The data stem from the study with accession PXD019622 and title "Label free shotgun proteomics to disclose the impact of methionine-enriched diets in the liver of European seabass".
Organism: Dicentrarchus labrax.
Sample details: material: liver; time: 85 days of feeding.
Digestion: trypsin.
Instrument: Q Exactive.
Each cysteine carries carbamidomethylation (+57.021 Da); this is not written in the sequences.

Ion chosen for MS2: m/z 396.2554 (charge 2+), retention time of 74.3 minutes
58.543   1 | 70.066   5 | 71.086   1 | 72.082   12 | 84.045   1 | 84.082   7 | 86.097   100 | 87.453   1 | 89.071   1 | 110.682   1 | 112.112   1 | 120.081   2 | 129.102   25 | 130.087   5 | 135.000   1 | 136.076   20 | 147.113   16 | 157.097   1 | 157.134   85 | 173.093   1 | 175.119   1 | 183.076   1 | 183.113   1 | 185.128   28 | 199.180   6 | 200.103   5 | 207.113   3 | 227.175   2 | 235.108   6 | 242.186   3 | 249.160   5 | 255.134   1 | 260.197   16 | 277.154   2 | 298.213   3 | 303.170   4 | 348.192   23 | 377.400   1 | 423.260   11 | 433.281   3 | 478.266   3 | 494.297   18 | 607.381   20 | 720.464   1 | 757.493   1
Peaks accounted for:
mz,ion
147.113,y1+ +K
260.197,y2+ +L
423.260,y3+ +Y
494.297,y4+ +A
607.381,y5+ +L
720.464,y6+ +L
185.128,b2+ +AL
298.213,b3+ +L
129.102,y1-H2O+
130.087,y1-NH3+
242.186,y2-H2O+
157.134,a2+
199.180,int(LL-CO)
207.113,int(AY-CO)
227.175,int(LL)
235.108,int(AY)
249.160,int(YL-CO)
277.154,int(YL)
348.192,int(LAY)
84.082,imm. K-NH3
86.097,imm. L/I
136.076,imm. Y
Plausible peptides:
1. ALLAYLK, 0.99
Mods: none
Molecular formula: C39H66N8O9
Intensity explained: 88%
Cleavages seen: 6 of 6
From protein: Phospholipid/glycerol acyltransferase domain-containing protein (agpat3, A0A8P4G089)
Residues: 2-8
Precursor neutral mass: 790.496 Da